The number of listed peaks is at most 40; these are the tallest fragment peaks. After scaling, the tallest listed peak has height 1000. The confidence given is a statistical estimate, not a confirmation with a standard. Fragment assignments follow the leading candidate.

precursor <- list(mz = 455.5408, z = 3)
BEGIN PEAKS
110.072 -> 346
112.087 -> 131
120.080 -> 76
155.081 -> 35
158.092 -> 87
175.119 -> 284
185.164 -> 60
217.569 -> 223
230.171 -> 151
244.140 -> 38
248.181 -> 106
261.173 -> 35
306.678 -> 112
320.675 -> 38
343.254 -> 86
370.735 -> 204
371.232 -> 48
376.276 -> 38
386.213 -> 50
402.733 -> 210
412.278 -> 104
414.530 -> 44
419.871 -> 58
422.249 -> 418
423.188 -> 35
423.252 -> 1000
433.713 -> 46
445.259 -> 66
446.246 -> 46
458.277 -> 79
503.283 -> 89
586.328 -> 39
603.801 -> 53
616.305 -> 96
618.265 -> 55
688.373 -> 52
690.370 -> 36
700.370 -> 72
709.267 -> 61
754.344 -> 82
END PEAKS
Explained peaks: [(110.072, "immonium H"), (112.087, "immonium R-NH3"), (158.092, "y1-NH3"), (175.119, "y1"), (230.171, "cleaved tag"), (320.675, "b3²⁺"), (343.254, "b1"), (433.713, "b5-NH3²⁺"), (503.283, "b2")]
Shortlist: {"[TMT6plex]-LC[Carbamidomethyl]HNEM[Oxidation]C[Carbamidomethyl]R": "95%"}
Formula: C50[13C]4H90N17[15N]O17S3 | Calculated monoisotopic mass: 1363.5998 Da | Precursor mass error: +0.6 ppm | Bonds covered: 4 of 7 | Protein match: Complement C3 (C3, P01026) | Position in protein: 1505-1512 | Protein's organism: Rattus norvegicus | Observed mass: 1363.601 Da | Order not fixed by the main ion series: N4-C7

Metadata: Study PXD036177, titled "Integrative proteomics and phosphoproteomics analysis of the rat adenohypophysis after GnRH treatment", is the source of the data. organism=Rattus norvegicus. Peptides were generated by digestion with trypsin. Acquired on Q Exactive HF with HCD.